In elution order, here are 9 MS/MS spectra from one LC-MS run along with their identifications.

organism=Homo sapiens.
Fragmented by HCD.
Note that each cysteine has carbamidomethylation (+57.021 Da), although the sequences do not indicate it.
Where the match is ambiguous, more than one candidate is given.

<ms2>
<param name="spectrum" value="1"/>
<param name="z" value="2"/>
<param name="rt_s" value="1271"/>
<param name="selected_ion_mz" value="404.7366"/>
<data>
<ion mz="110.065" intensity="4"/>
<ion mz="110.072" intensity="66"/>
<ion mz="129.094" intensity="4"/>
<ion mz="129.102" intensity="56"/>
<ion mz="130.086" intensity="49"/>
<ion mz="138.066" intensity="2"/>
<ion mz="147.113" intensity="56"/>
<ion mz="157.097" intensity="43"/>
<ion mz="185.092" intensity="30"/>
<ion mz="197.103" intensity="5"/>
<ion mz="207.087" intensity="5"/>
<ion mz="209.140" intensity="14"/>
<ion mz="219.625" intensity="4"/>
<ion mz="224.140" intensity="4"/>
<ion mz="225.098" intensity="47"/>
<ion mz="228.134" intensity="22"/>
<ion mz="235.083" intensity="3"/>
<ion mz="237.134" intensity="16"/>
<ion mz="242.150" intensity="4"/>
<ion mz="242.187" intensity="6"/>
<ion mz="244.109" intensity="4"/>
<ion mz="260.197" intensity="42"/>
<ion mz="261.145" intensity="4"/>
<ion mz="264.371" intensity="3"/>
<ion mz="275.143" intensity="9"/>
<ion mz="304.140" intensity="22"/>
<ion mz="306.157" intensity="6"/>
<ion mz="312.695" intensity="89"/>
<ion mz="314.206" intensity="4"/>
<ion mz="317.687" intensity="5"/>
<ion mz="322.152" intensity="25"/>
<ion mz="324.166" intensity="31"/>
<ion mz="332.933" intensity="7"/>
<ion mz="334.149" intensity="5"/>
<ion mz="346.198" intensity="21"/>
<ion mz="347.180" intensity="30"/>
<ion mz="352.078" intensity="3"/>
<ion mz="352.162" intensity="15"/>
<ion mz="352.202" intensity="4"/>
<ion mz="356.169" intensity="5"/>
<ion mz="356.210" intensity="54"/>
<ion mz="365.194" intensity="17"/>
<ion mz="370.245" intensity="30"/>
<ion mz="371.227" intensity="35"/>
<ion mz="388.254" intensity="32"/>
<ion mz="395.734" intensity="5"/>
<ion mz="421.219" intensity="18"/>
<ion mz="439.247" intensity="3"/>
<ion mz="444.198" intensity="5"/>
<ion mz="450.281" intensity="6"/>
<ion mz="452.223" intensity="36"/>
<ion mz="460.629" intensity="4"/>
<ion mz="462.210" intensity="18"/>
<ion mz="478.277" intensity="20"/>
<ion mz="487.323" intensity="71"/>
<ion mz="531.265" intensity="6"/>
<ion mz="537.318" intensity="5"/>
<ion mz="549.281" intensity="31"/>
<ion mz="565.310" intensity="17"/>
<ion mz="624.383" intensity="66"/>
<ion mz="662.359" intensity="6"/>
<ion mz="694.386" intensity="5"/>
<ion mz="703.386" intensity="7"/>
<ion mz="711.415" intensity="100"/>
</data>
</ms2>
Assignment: PSHVQLK (prob. 99%)
Annotated peaks:
immonium H: 110.072
y(1)-H2O: 129.102
y(1)-NH3: 130.086
y(1): 147.113
a(2): 157.097
b(2): 185.092
int. SH-CO: 197.103
int. SH-H2O: 207.087
int. HV-CO: 209.140
int. SH: 225.098
int. VQ: 228.134
int. HV: 237.134
int. QL: 242.150
y(2)-H2O: 242.187
y(2): 260.197
b(5)++: 275.143
b(3)-H2O: 304.140
int. SHV-H2O: 306.157
y(5)++: 312.695
b(3): 322.152
int. SHV: 324.166
y(6)++: 356.210
int. HVQ: 365.194
y(3)-H2O: 370.245
y(3)-NH3: 371.227
y(3): 388.254
prec-H2O++: 395.734
b(4): 421.219
int. SHVQ: 452.223
int. HVQL: 478.277
y(4): 487.323
b(5)-H2O: 531.265
b(5): 549.281
y(5): 624.383
b(6): 662.359
y(6)-NH3: 694.386
y(6): 711.415

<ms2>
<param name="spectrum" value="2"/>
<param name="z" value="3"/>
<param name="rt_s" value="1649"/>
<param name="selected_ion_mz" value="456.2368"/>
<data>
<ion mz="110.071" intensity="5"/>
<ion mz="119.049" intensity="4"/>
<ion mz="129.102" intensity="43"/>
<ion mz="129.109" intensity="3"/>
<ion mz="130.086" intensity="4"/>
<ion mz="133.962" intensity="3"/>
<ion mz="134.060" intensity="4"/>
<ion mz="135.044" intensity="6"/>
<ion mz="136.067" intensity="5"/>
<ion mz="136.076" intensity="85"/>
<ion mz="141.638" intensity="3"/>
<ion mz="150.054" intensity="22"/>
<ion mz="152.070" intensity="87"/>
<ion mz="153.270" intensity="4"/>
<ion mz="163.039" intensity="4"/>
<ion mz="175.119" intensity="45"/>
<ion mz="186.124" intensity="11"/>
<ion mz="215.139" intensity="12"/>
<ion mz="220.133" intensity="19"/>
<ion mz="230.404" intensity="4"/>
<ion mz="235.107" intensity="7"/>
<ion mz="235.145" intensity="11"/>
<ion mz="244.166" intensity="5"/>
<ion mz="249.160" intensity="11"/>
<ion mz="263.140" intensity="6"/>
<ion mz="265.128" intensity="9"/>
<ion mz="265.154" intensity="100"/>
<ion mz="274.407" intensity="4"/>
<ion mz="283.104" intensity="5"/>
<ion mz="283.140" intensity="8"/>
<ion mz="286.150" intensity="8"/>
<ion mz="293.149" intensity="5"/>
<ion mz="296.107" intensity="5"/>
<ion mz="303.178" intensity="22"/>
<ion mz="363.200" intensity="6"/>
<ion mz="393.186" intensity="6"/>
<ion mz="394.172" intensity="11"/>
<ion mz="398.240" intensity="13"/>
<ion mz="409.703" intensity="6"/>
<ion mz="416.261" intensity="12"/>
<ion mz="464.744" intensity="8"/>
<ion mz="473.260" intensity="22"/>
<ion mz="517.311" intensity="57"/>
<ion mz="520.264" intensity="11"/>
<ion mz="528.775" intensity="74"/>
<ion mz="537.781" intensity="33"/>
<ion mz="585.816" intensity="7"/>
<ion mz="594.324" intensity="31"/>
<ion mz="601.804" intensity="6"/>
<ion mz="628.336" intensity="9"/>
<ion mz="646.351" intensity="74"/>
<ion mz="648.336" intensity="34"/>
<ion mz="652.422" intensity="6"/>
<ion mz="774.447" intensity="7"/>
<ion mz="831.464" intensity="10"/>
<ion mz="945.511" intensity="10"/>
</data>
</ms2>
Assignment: (ac)-HLENGKETLQR (prob. 90%)
Annotated peaks:
immonium H: 110.071
y(1): 175.119
int. GK: 186.124
int. TL: 215.139
y(2)-NH3: 286.150
y(2): 303.178
y(3): 416.261
y(8)-NH3++: 464.744
y(8)++: 473.260
y(4): 517.311
y(9)-H2O++: 528.775
y(9)++: 537.781
y(10)++: 594.324
y(5)-H2O: 628.336
y(5): 646.351
y(6): 774.447
y(7): 831.464
y(8): 945.511

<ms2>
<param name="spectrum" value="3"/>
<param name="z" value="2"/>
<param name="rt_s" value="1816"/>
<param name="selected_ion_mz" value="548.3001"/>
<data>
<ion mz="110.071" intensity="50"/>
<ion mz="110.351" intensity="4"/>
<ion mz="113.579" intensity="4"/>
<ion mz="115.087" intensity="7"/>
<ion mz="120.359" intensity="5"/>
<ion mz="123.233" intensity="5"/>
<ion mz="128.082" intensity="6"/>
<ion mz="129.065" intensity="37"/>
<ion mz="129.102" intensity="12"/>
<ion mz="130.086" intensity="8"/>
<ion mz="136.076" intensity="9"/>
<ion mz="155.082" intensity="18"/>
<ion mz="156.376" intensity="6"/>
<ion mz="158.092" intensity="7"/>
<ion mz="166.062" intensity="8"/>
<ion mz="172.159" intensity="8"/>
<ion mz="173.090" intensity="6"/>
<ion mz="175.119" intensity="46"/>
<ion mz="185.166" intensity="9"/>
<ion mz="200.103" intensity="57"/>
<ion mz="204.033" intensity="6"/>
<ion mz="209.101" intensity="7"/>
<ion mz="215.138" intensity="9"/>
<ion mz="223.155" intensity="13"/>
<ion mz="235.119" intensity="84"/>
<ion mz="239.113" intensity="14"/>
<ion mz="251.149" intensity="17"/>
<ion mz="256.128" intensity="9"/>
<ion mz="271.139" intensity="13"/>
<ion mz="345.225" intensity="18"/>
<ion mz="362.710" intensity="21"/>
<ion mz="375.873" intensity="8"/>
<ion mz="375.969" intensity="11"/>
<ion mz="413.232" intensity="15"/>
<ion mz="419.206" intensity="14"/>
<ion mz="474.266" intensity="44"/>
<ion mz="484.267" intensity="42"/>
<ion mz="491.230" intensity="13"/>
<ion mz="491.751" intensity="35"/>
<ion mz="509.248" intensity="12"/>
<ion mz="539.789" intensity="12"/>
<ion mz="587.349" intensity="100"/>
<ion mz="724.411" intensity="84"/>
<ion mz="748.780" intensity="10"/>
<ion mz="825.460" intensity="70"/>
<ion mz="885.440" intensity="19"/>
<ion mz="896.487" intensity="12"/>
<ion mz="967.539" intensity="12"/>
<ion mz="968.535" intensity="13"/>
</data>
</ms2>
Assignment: GAAATHLEVAR (prob. 99%)
Annotated peaks:
immonium H: 110.071
b(2): 129.065
int. AT-H2O: 155.082
y(1)-NH3: 158.092
int. AT: 173.090
y(1): 175.119
b(3): 200.103
int. HL-CO: 223.155
int. TH: 239.113
int. HL: 251.149
b(4): 271.139
y(3): 345.225
y(6)++: 362.710
y(7)++: 413.232
y(4): 474.266
y(9)++: 484.267
b(6)-H2O: 491.230
b(6): 509.248
prec-NH3++: 539.789
y(5): 587.349
y(6): 724.411
y(7): 825.460
y(8): 896.487
y(9): 967.539
y(9) isotope: 968.535

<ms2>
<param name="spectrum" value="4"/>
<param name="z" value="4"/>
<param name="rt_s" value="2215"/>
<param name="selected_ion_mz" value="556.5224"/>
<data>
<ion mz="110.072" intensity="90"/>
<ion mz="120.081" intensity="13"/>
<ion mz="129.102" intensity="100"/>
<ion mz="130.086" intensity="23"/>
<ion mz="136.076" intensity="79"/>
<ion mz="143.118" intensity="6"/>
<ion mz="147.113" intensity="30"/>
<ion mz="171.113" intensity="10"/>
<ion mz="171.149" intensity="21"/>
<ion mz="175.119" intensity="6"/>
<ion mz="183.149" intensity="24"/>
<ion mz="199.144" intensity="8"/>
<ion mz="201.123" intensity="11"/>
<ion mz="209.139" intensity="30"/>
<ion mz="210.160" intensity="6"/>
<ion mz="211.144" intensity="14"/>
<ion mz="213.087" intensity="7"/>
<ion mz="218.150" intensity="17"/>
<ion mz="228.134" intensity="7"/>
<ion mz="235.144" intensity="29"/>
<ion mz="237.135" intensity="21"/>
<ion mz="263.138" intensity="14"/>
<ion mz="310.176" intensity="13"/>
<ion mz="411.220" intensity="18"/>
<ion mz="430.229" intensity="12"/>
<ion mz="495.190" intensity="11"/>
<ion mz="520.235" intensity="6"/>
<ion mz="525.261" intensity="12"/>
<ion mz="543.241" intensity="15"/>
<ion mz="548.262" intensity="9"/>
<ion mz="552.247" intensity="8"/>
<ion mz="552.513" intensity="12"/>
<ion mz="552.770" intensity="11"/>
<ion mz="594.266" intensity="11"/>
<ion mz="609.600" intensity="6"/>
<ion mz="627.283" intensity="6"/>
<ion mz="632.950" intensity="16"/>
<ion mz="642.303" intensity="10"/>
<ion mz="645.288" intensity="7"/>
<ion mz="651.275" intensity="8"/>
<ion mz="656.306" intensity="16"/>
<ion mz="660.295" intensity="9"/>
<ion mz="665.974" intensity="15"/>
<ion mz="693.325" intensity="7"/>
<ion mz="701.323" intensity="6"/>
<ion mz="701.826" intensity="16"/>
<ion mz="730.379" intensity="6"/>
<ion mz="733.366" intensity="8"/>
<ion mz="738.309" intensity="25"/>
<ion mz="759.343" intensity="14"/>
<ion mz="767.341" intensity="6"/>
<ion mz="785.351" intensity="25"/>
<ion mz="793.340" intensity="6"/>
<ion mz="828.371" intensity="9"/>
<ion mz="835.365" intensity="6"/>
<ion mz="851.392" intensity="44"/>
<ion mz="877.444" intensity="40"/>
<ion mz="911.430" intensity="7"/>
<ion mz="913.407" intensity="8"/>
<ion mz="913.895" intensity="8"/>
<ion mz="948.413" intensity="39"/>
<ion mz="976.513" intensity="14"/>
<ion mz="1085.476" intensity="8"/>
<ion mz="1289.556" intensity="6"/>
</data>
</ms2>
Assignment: KVVAGNHDIGFHYEMNTYK (prob. 99%)
Annotated peaks:
immonium H: 110.072
immonium F: 120.081
y(1)-H2O: 129.102
y(1)-NH3: 130.086
immonium Y: 136.076
int. VA-CO: 143.118
y(1): 147.113
int. VA: 171.113
int. VV-CO: 171.149
int. VV: 199.144
b(2)-H2O: 210.160
b(2)-NH3: 211.144
int. VAG: 228.134
y(4)++: 263.138
y(2): 310.176
y(3): 411.220
y(4): 525.261
y(8)++: 543.241
y(13)+++: 552.247
y(16)+++: 632.950
y(10)++: 645.288
y(5): 656.306
y(17)+++: 665.974
y(11)-NH3++: 693.325
y(11)++: 701.826
y(12)++: 759.343
y(6)-H2O: 767.341
y(6): 785.351
y(15)++: 913.407
y(7): 948.413
y(8): 1085.476
y(10): 1289.556

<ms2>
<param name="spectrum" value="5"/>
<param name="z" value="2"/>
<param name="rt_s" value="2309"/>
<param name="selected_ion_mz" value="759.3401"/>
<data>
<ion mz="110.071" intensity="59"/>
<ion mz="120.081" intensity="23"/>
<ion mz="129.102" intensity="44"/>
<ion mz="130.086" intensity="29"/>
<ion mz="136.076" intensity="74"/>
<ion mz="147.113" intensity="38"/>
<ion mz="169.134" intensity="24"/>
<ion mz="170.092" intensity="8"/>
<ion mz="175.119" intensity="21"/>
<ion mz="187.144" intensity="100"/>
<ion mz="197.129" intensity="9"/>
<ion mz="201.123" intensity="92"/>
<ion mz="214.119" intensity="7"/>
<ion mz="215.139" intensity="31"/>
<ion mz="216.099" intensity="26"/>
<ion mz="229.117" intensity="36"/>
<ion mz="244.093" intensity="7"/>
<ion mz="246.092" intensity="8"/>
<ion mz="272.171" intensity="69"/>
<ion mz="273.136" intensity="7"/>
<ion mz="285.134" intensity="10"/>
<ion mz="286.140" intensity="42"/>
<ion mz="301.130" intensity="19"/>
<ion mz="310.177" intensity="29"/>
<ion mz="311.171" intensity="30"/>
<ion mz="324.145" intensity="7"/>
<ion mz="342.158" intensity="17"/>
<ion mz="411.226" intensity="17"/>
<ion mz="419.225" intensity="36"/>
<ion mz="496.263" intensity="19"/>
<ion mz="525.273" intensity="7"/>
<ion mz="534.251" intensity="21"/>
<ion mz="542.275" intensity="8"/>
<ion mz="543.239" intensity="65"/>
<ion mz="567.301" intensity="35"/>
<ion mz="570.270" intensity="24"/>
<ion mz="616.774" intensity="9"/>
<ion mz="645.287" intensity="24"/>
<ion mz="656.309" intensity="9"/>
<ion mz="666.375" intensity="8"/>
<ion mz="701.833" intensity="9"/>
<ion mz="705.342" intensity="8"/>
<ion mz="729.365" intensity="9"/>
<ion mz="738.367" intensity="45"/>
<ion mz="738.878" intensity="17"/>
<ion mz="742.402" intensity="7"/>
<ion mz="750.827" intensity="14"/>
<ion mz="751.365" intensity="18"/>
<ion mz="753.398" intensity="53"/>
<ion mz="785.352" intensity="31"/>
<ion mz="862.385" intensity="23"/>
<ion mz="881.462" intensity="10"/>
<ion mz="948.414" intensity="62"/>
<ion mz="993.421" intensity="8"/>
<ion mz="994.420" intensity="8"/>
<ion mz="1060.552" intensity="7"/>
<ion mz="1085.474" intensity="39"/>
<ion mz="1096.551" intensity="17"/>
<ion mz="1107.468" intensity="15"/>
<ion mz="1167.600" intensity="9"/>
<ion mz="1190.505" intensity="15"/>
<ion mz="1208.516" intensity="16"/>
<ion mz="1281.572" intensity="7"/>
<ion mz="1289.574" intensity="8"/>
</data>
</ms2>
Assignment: DIGFHYEMNTYK (prob. 99%)
Annotated peaks:
immonium H: 110.071
immonium F: 120.081
y(1)-H2O: 129.102
y(1)-NH3: 130.086
immonium Y: 136.076
y(1): 147.113
a(2): 201.123
int. NT: 216.099
b(2): 229.117
int. MN: 246.092
int. HY-CO: 273.136
int. FH: 285.134
b(3): 286.140
int. HY: 301.130
y(2): 310.177
int. GFH: 342.158
y(3): 411.226
y(4): 525.273
a(5): 542.275
y(8)++: 543.239
b(5): 570.270
y(9)++: 616.774
y(10)++: 645.287
y(5): 656.309
y(11)++: 701.833
prec-NH3++: 750.827
y(6): 785.352
b(7): 862.385
y(7): 948.414
b(8): 993.421
b(8) isotope: 994.420
y(8): 1085.474
b(9): 1107.468
b(10)-H2O: 1190.505
b(10): 1208.516
y(10): 1289.574

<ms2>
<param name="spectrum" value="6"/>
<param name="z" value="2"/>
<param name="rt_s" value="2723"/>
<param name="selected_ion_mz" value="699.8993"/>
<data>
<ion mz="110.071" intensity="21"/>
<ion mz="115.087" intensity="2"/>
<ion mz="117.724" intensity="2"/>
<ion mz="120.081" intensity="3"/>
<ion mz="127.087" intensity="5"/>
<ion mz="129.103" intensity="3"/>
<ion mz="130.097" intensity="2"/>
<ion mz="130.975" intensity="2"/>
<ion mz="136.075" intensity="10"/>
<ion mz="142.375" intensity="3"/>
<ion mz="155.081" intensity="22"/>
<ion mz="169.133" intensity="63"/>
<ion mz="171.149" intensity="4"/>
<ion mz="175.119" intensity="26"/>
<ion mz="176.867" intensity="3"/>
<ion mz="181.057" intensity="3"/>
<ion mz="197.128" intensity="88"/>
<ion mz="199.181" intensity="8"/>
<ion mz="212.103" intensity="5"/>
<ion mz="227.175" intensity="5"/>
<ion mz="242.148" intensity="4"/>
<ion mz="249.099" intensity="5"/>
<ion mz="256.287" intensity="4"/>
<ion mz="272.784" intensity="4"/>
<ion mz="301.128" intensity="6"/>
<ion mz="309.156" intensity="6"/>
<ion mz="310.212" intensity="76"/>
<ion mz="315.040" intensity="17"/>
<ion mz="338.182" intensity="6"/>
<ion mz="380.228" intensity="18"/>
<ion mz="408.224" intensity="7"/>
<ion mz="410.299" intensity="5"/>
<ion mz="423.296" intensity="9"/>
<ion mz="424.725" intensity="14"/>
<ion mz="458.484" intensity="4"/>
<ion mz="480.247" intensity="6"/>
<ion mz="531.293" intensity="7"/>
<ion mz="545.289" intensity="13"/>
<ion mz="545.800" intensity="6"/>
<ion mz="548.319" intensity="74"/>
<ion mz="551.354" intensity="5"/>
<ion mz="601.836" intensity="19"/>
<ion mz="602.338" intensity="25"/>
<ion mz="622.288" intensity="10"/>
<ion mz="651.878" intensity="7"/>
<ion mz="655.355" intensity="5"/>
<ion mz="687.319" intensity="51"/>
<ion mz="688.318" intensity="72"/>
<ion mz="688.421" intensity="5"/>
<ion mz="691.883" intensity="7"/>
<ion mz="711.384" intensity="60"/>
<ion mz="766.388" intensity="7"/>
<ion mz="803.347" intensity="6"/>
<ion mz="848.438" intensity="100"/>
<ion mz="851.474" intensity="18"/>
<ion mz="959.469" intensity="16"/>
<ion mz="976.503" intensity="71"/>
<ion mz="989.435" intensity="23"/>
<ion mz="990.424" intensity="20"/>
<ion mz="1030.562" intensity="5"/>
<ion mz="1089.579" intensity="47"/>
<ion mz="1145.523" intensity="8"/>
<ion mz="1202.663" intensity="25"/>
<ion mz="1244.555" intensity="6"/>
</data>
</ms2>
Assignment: PVLLQHYPLYR (prob. 99%)
Annotated peaks:
immonium H: 110.071
immonium Y: 136.075
a(2): 169.133
y(1): 175.119
b(2): 197.128
int. LL-CO: 199.181
int. LL: 227.175
int. LQ: 242.148
int. HY: 301.128
b(3): 310.212
y(2): 338.182
b(4): 423.296
y(6)++: 424.725
y(4)-NH3: 531.293
y(8)++: 545.289
y(4): 548.319
b(5): 551.354
y(9)++: 601.836
y(9)++ isotope: 602.338
b(6): 688.421
y(5): 711.384
y(6): 848.438
b(7): 851.474
y(7)-NH3: 959.469
y(7): 976.503
y(8): 1089.579
y(9): 1202.663

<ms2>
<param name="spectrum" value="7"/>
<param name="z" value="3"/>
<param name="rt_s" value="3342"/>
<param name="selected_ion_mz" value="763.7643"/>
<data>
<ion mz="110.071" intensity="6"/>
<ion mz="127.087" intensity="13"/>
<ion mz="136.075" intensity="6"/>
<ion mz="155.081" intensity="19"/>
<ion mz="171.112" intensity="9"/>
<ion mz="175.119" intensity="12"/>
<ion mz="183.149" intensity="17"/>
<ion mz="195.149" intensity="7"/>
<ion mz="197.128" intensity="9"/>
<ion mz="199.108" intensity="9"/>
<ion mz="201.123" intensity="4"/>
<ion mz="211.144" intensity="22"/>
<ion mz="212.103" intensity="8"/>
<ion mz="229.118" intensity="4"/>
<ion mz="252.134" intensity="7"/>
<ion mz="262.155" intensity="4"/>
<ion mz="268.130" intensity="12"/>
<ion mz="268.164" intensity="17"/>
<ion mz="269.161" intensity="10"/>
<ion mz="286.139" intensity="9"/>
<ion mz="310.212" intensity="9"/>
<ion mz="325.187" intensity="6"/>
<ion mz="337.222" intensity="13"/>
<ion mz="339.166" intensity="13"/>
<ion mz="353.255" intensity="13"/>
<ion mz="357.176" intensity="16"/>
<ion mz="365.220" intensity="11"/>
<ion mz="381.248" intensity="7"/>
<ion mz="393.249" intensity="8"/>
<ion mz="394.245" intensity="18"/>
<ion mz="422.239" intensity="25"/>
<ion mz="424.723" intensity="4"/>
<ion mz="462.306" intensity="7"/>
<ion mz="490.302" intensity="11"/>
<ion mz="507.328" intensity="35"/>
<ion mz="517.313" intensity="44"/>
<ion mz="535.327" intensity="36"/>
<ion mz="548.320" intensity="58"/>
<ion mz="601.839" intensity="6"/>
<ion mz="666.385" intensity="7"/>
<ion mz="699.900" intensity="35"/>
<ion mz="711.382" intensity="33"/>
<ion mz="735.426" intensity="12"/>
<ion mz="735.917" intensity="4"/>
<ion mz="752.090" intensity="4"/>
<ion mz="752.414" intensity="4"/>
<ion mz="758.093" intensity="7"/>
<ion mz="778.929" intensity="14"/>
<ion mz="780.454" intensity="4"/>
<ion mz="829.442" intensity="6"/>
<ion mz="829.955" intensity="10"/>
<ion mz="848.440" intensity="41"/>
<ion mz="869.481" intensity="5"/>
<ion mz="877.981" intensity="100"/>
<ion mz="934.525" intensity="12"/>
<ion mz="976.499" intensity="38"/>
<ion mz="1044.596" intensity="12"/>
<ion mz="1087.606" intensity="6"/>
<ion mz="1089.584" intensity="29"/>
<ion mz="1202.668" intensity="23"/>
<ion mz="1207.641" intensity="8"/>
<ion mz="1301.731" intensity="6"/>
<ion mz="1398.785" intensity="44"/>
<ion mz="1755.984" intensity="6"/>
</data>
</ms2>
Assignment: GPGPLLPTSAPVLLQHYPLYR (prob. 99%)
Annotated peaks:
immonium H: 110.071
a(2): 127.087
immonium Y: 136.075
b(2): 155.081
int. PT-CO: 171.112
y(1): 175.119
int. PL-CO: 183.149
int. PV: 197.128
int. PT: 199.108
int. PL: 211.144
b(3): 212.103
int. PGP: 252.134
int. PTS-H2O: 268.130
int. GPL: 268.164
int. PTS: 286.139
int. PVL: 310.212
int. PTSA: 357.176
int. PGPL: 365.220
int. GPLL: 381.248
a(5): 394.245
b(5): 422.239
y(6)++: 424.723
a(6): 507.328
b(6)-H2O: 517.313
b(6): 535.327
y(4): 548.320
y(9)++: 601.839
y(11)++: 699.900
y(5): 711.382
prec-NH3+++: 758.093
y(13)++: 778.929
y(6): 848.440
y(15)++: 877.981
y(16)++: 934.525
y(7): 976.499
b(12): 1087.606
y(8): 1089.584
y(9): 1202.668
y(10): 1301.731
y(11): 1398.785

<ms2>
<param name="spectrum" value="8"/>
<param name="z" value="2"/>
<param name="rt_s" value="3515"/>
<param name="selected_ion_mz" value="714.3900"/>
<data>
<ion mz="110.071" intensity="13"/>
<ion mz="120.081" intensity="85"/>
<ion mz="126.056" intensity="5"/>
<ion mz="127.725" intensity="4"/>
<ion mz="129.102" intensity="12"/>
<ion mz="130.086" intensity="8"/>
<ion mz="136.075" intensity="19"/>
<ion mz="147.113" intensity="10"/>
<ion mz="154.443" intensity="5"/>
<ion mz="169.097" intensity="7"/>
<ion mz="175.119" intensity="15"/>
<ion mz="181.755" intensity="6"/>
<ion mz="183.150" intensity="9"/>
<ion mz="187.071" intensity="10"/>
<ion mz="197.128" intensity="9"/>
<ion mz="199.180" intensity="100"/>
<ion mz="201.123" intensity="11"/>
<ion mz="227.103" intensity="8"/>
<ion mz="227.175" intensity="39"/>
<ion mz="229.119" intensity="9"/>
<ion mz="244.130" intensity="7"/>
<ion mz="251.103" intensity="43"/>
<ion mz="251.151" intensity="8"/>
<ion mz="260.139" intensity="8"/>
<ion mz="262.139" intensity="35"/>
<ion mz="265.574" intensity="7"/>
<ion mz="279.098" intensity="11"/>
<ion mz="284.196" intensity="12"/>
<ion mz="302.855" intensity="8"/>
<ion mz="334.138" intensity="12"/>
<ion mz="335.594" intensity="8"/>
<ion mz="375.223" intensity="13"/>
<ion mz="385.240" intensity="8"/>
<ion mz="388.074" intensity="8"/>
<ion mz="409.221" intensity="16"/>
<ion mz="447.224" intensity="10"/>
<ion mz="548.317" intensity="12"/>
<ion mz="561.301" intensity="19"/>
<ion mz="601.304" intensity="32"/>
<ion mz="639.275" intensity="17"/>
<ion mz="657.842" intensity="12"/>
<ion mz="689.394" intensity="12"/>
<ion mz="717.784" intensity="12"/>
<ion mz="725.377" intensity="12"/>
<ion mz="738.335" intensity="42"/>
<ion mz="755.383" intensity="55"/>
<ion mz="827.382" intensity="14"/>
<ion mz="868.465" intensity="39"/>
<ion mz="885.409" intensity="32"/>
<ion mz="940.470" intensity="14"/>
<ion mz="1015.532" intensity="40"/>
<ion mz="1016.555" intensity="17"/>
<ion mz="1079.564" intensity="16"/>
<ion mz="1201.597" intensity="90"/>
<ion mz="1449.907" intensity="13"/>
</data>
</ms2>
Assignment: LLGEFLGHWLDK (prob. 99%)
Annotated peaks:
immonium H: 110.071
immonium F: 120.081
y(1)-H2O: 129.102
y(1)-NH3: 130.086
y(1): 147.113
int. GE: 187.071
a(2): 199.180
int. LD-CO: 201.123
b(2): 227.175
int. LD: 229.119
y(2)-H2O: 244.130
y(2): 262.139
b(3): 284.196
int. GEF: 334.138
y(3): 375.223
int. LGEF: 447.224
y(4): 561.301
y(10)++: 601.304
y(11)++: 657.842
y(6): 755.383
y(7): 868.465
y(8): 1015.532
y(10): 1201.597

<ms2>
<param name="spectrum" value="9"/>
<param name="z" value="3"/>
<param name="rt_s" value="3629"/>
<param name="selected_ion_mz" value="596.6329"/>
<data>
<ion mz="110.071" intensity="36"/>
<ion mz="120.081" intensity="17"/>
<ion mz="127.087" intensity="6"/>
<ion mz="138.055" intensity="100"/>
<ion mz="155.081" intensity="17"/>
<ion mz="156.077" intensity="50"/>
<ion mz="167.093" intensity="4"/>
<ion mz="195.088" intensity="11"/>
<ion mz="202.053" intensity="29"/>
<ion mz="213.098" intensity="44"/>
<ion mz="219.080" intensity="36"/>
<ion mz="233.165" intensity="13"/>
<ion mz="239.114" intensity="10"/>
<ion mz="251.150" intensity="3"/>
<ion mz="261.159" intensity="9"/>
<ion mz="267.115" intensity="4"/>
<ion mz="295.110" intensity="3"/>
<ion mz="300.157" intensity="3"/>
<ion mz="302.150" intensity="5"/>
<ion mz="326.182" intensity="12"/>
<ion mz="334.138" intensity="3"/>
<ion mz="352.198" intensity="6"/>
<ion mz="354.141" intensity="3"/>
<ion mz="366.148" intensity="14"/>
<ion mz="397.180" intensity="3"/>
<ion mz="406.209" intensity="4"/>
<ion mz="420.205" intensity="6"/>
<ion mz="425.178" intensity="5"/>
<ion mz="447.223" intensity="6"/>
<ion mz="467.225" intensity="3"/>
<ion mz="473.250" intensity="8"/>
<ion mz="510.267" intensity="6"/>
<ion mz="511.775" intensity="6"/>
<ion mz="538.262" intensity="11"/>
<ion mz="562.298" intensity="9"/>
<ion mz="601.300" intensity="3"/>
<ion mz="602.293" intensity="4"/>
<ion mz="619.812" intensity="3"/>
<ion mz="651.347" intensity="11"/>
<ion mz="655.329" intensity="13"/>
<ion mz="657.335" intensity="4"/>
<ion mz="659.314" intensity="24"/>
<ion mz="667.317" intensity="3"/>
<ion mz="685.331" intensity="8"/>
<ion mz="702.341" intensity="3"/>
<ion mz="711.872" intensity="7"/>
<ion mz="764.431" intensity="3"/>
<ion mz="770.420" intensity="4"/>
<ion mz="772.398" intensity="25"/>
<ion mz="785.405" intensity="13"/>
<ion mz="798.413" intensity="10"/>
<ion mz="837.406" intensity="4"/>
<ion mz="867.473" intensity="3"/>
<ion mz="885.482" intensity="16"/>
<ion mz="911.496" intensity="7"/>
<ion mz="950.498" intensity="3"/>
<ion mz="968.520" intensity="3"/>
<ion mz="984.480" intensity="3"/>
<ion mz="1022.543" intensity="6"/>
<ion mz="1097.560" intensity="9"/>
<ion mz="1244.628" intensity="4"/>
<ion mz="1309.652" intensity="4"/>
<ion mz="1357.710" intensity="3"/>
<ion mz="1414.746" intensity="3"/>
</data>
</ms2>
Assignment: AM(ox)FLADTHLLGEFLGH (prob. 99%)
Annotated peaks:
immonium H: 110.071
immonium F: 120.081
b(2)-CH4SO: 155.081
y(1): 156.077
y(2)-H2O: 195.088
y(2): 213.098
b(2): 219.080
int. FL-CO: 233.165
int. TH: 239.114
int. HL: 251.150
int. FL: 261.159
int. M(ox)F-CO: 267.115
int. M(ox)F: 295.110
int. LAD: 300.157
b(3)-CH4SO: 302.150
y(3): 326.182
int. GEF: 334.138
int. THL: 352.198
int. DTH: 354.141
b(3): 366.148
int. ADTH: 425.178
int. FLAD: 447.223
int. DTHL: 467.225
y(4): 473.250
y(9)++: 511.775
y(10)++: 562.298
b(6)-CH4SO: 601.300
y(5): 602.293
y(11)++: 619.812
y(12)++: 655.329
y(6): 659.314
b(7)-CH4SO: 702.341
y(13)++: 711.872
y(7): 772.398
y(14)++: 785.405
y(8)-H2O: 867.473
y(8): 885.482
y(9): 1022.543
y(12): 1309.652